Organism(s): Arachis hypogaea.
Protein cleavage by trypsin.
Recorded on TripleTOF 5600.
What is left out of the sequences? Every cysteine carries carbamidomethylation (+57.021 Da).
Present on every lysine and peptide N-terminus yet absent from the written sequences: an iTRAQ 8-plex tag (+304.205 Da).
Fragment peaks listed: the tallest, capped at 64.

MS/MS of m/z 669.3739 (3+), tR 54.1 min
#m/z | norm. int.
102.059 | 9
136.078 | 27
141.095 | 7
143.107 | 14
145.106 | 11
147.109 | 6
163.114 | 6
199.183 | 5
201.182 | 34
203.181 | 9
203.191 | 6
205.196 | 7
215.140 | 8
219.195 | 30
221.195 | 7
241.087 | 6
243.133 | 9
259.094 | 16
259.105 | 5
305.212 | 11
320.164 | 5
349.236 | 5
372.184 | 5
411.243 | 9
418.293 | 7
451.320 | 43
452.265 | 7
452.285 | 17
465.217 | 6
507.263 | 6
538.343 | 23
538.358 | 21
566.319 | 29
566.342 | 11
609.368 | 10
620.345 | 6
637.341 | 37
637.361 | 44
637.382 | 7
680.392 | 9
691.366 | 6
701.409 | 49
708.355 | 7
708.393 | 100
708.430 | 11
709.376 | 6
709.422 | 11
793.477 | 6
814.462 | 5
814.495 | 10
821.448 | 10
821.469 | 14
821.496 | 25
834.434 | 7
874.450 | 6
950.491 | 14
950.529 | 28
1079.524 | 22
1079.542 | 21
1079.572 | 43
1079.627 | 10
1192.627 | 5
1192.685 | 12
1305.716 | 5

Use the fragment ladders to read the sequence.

At charge 3+, a precursor m/z of 669.3739 gives a neutral mass of 2005.100 Da.

Reading from the C-terminal end, the y series starts at water plus a proton (19.018):
y1 451.320: +432.302 = K(+304.21)
y2 538.343: +87.023 = S
y3 701.409: +163.066 = Y
y4 814.495: +113.086 = L/I
Beyond the last y ion, up to the whole peptide (MH+): 1191.61 = a stretch of undetermined residues

b-ion series, N-terminus onward, starting at 1.007 (a proton):
b1 452.285: +451.278 = F with the terminal +304.21
b2 566.319: +114.034 = N
b3 637.361: +71.042 = A
b4 708.393: +71.032 = A
b5 821.469: +113.076 = L/I
b6 950.529: +129.060 = E
b7 1079.572: +129.043 = E

From b 1079.572, y 814.495 and the neutral mass: 113.05 = L/I

The sequence assigned to this spectrum is FNAAIEELLYSK, and its computed mass is 2005.135 Da. Telling L from I takes more than these masses.

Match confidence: almost certain
Marked peaks:
708.393: b4
701.409: y3
637.361: b3
1079.572: b7
451.320: y1
566.319: b2
950.529: b6
136.078: immonium Y
538.343: y2
452.285: b1
821.469: b5
305.212: whole tag
814.495: y4
609.368: a3
243.133: internal IE
215.140: internal IE-CO
620.345: b3-NH3
691.366: b4-NH3
1305.716: b9